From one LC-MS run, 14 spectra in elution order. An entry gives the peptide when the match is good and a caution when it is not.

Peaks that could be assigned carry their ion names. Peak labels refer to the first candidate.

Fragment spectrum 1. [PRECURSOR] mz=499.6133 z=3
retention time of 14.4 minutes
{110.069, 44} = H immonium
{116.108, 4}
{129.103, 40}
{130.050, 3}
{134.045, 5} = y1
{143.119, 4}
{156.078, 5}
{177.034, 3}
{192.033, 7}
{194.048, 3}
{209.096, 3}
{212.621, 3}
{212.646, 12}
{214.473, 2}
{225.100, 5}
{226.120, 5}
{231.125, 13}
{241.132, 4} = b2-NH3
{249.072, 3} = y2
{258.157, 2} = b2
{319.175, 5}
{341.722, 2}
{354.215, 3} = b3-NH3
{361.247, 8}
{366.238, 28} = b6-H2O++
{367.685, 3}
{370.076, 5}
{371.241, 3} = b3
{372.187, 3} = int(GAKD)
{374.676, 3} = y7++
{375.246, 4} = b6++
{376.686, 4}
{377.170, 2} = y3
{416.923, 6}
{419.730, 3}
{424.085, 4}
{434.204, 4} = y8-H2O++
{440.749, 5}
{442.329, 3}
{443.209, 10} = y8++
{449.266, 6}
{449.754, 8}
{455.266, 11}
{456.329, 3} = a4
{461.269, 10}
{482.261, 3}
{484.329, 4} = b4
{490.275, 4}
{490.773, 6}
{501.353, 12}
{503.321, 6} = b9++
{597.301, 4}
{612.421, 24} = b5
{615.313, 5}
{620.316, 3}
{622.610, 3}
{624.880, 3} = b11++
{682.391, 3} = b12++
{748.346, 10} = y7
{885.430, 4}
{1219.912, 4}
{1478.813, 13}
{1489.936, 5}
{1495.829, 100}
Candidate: TRILKHGAKDKDD
Match probability: 99%
Intensity explained: 32%; Backbone bonds with an ion: 9 of 12

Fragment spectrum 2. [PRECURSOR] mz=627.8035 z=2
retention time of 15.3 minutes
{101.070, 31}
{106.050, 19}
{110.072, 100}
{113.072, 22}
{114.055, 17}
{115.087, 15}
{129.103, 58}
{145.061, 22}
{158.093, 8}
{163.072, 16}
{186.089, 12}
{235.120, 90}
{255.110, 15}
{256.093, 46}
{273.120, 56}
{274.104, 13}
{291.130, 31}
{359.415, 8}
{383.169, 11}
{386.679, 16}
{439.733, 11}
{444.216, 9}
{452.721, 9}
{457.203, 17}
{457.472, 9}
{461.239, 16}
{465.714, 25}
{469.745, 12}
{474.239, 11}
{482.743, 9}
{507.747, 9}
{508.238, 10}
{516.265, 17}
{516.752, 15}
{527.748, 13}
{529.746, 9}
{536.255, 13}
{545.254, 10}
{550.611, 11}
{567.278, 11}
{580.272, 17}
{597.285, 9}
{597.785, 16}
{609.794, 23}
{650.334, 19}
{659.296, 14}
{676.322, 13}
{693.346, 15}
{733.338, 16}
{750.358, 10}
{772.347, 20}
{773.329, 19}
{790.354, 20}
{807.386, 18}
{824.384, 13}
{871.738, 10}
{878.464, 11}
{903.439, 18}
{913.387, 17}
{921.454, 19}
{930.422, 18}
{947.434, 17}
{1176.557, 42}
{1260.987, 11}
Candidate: unidentified

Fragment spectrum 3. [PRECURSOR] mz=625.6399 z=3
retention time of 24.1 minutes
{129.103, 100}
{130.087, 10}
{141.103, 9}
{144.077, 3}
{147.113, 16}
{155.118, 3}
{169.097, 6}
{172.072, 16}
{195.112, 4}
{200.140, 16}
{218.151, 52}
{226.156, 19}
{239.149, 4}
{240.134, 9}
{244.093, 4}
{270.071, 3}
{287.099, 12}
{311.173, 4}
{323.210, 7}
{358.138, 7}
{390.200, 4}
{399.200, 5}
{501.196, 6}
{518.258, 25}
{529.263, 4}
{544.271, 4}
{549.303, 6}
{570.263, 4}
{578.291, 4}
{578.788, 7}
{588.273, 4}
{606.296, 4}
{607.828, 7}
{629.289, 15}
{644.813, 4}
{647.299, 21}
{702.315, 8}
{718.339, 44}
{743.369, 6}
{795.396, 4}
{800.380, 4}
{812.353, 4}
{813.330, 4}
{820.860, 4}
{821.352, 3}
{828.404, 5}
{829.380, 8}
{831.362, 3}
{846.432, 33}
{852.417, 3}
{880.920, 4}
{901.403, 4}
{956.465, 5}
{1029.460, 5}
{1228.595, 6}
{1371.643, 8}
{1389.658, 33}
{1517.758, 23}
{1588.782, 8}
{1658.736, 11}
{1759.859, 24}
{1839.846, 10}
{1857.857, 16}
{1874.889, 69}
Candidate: none found

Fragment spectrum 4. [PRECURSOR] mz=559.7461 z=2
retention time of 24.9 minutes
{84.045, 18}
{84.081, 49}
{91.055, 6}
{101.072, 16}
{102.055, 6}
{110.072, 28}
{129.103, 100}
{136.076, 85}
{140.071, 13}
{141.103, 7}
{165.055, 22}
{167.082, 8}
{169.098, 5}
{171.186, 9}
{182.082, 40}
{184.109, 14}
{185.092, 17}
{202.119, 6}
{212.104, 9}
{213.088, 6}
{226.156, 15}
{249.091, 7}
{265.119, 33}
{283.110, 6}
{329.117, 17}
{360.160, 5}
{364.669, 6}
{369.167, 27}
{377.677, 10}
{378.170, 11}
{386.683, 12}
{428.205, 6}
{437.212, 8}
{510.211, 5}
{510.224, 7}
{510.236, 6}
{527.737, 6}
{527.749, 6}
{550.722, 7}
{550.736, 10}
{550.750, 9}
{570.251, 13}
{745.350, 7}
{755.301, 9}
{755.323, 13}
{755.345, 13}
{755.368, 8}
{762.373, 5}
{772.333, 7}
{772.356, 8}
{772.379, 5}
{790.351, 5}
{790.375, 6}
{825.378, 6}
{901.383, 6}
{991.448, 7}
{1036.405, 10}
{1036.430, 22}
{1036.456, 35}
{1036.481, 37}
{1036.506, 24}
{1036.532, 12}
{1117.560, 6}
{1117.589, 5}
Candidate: none found

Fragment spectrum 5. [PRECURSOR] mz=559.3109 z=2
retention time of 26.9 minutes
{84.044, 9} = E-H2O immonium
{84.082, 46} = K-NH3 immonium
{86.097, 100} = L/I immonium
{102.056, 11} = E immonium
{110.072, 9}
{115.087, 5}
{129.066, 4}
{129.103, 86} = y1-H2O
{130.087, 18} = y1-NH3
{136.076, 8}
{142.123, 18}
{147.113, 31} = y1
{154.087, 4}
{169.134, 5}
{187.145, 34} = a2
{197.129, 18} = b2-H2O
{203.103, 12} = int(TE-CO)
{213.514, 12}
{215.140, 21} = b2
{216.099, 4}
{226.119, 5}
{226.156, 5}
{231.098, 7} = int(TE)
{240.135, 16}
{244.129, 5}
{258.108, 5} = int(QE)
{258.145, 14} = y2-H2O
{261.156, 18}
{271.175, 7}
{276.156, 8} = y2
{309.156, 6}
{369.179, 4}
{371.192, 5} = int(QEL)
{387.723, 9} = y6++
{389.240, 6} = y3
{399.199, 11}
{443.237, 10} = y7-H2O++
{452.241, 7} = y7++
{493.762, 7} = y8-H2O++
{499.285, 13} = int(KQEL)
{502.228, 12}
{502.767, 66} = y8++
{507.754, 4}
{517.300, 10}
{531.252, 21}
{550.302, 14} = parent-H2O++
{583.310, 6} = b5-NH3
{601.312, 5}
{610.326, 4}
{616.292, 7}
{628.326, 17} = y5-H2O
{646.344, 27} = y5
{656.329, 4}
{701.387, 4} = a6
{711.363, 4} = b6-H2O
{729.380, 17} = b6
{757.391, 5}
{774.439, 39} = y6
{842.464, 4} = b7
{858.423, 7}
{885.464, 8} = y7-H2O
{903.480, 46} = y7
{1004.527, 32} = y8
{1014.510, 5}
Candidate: LTEKQELEK
Match probability: 95%
Intensity explained: 77%; Backbone bonds with an ion: 7 of 8; Protein: Dynein axonemal heavy chain 5 (DNAH5, Q8TE73); Taxon: Homo sapiens

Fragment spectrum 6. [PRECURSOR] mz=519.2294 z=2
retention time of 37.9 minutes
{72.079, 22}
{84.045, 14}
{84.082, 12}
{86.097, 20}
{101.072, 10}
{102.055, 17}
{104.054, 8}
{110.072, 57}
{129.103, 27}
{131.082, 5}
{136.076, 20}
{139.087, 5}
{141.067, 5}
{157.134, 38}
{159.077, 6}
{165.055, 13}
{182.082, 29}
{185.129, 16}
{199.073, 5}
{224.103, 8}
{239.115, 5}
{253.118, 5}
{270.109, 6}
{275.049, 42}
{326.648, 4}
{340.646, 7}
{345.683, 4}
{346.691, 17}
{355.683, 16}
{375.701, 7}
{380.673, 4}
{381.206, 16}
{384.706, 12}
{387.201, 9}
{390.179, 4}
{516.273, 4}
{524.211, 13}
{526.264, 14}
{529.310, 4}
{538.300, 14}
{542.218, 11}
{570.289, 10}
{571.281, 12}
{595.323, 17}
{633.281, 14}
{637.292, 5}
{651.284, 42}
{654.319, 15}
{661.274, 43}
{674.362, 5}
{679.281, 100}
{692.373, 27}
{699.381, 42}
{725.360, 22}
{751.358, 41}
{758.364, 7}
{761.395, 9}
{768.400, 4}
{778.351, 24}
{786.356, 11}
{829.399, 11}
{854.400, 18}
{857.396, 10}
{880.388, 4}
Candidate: no confident match

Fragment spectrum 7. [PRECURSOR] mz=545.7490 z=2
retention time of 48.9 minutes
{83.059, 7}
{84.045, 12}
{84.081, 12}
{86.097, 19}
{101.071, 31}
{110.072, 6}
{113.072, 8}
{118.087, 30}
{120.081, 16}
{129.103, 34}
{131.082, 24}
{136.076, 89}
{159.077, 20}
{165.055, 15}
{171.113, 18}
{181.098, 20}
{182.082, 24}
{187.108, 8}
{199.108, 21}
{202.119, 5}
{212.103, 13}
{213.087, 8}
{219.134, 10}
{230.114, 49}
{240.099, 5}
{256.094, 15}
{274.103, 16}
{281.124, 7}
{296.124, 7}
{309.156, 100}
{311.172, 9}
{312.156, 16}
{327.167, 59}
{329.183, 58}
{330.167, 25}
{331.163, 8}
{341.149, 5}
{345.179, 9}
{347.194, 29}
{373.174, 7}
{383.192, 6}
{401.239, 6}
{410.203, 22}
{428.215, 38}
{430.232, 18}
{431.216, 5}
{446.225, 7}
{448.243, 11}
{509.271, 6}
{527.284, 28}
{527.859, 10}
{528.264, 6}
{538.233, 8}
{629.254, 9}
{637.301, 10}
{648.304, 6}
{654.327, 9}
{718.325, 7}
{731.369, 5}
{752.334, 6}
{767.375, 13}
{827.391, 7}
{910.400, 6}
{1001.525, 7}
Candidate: no reliable match

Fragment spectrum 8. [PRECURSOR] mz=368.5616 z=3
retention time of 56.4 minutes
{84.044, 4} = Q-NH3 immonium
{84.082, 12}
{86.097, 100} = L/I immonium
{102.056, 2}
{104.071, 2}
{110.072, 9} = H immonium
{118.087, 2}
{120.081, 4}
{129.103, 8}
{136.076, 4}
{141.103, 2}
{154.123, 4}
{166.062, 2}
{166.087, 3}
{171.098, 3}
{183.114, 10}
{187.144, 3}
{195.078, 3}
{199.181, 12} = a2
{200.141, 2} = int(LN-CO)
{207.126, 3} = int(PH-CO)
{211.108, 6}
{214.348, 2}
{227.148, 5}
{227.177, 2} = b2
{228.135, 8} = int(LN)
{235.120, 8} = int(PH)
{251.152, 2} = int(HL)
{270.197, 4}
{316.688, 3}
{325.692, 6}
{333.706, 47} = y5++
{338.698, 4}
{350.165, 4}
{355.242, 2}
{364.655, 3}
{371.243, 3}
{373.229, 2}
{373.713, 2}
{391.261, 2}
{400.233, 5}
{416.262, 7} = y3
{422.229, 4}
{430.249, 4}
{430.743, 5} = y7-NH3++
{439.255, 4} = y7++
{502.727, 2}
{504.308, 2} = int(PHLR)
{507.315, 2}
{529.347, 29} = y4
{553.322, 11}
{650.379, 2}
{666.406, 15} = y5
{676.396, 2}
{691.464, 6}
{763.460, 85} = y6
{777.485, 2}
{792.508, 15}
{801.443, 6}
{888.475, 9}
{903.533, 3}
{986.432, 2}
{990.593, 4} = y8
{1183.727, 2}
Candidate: LLNPHLRQL
Match probability: 95%
Intensity explained: 65%; Backbone bonds with an ion: 6 of 8; Protein: Zinc finger HIT domain-containing protein 3 (ZNHIT3, Q15649); Taxon: Homo sapiens

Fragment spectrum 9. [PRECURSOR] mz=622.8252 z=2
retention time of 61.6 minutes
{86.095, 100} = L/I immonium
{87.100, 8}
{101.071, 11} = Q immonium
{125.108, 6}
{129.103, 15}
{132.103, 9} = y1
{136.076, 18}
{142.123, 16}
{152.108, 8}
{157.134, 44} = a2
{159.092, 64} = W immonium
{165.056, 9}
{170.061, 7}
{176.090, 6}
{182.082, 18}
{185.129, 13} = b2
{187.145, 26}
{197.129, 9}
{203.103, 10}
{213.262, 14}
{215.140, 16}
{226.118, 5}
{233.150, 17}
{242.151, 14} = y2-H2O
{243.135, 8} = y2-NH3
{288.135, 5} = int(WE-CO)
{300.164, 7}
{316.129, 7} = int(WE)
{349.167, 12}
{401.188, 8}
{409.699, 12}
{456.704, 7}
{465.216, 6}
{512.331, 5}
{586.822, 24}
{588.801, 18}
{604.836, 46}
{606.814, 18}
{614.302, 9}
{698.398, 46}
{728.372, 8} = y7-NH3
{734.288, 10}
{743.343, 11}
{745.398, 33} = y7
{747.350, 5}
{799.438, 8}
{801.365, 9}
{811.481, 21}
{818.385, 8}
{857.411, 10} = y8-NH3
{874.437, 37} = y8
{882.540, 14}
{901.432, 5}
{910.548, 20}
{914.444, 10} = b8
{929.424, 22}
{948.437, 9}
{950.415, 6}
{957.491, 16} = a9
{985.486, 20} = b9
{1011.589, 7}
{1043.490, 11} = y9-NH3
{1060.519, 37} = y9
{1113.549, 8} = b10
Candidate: ALWEGRSNAQI
Match probability: 98%
Intensity explained: 44%; Backbone bonds with an ion: 6 of 10; Protein: FERM, ARHGEF and pleckstrin domain-containing protein 1 (FARP1, Q9Y4F1); Taxon: Homo sapiens

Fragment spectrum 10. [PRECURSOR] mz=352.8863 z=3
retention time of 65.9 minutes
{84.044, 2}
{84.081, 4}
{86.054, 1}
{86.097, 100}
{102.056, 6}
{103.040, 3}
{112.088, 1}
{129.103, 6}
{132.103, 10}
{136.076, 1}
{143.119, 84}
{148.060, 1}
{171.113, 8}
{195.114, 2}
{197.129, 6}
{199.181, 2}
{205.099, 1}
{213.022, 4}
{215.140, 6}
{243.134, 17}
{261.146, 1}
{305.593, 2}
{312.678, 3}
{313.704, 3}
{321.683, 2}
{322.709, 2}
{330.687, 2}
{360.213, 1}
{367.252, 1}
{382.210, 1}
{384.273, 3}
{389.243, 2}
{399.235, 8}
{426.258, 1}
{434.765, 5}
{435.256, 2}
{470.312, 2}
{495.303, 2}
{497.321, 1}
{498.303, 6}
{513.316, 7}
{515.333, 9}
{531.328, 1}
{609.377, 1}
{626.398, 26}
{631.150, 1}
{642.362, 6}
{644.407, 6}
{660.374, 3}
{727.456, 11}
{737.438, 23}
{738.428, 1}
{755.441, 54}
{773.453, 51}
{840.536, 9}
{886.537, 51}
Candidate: unidentified

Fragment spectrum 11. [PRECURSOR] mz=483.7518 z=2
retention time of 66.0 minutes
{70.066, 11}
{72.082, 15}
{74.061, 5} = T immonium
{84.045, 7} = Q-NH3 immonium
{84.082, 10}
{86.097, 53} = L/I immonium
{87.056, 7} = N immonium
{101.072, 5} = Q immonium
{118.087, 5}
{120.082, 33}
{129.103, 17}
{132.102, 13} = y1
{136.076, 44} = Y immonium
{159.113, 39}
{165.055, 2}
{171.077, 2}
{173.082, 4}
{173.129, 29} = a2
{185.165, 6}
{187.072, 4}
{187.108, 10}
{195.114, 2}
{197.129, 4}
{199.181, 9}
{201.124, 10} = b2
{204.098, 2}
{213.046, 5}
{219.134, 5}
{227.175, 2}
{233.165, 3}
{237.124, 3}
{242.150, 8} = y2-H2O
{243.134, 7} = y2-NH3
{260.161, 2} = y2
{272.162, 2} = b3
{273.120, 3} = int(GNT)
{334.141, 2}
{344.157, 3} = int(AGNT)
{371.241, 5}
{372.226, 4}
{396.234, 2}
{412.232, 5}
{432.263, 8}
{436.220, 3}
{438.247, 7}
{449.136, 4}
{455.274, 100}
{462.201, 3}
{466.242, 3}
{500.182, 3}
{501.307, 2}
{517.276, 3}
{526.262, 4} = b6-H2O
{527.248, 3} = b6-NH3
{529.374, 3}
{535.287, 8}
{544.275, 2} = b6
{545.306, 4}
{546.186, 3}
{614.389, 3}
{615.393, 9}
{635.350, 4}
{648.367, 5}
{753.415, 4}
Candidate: SLAGNTYQL
Match probability: 80%

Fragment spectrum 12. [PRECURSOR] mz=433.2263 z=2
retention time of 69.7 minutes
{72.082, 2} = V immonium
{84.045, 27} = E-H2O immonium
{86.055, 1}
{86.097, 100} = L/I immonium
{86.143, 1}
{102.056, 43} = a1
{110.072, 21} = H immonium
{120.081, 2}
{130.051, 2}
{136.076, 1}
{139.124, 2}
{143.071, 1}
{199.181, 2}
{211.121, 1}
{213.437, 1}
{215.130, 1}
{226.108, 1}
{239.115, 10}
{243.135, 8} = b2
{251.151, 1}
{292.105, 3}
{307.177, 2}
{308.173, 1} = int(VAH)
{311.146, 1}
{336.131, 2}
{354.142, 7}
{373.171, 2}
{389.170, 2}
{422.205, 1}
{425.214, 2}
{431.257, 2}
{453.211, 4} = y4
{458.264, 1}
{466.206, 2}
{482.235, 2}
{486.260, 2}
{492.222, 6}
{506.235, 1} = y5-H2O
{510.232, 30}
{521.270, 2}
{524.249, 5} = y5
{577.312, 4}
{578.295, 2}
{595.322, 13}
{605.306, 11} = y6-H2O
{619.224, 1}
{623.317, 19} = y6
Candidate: ELVAHEPA
Match probability: 50%

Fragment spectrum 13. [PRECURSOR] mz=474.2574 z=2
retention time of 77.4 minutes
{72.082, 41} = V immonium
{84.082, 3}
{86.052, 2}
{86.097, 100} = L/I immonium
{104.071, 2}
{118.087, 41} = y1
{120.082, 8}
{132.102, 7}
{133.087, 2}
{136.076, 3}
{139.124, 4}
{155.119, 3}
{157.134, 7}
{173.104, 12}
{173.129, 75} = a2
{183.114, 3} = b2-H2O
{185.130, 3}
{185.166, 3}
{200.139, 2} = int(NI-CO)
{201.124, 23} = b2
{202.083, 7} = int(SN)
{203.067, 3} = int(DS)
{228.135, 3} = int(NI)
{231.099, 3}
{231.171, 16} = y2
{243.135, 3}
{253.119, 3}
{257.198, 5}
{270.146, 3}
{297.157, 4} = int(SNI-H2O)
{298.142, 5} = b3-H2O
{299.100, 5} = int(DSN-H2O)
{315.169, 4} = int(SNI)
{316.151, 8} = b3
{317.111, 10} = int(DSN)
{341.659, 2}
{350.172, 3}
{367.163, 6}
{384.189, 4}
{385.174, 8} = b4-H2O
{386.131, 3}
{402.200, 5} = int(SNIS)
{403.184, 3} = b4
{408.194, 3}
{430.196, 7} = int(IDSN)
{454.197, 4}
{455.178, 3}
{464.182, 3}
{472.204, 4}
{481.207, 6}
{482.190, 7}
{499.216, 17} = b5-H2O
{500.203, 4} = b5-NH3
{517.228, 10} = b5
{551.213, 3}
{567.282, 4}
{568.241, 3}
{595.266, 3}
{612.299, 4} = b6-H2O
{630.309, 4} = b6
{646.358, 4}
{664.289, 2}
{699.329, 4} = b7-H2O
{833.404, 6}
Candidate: SIDSNISLV
Match probability: 98%
Intensity explained: 73%; Backbone bonds with an ion: 7 of 8; Protein: BOS complex subunit TMEM147 (TMEM147, Q9BVK8); Taxon: Homo sapiens

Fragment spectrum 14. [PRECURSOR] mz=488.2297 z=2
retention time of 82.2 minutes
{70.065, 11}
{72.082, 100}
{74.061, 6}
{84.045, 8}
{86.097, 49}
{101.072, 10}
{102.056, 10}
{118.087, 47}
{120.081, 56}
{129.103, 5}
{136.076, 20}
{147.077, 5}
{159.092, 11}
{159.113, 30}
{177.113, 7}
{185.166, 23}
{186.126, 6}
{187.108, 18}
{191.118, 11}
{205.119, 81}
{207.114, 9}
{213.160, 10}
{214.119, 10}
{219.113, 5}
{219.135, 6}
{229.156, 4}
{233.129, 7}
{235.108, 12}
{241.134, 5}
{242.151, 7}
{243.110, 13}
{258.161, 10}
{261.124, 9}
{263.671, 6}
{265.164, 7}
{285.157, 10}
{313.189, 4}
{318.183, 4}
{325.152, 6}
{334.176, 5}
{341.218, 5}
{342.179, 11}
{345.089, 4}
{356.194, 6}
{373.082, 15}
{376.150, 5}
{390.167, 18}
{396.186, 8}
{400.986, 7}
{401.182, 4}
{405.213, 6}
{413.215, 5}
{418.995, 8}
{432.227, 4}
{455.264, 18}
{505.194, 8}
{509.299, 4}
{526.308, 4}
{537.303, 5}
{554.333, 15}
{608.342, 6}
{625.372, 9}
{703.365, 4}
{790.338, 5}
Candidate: no reliable match

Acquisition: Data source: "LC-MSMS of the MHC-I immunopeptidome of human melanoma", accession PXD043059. Species: Homo sapiens. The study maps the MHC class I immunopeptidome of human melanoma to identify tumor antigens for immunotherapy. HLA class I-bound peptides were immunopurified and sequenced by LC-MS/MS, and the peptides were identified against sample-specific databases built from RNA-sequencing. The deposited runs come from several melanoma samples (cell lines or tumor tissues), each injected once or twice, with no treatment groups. Sample details: extract: MHC class I immunoprecipitated peptides. Which protease was used? None; the peptides were measured undigested. Spectra were acquired on orbitrap.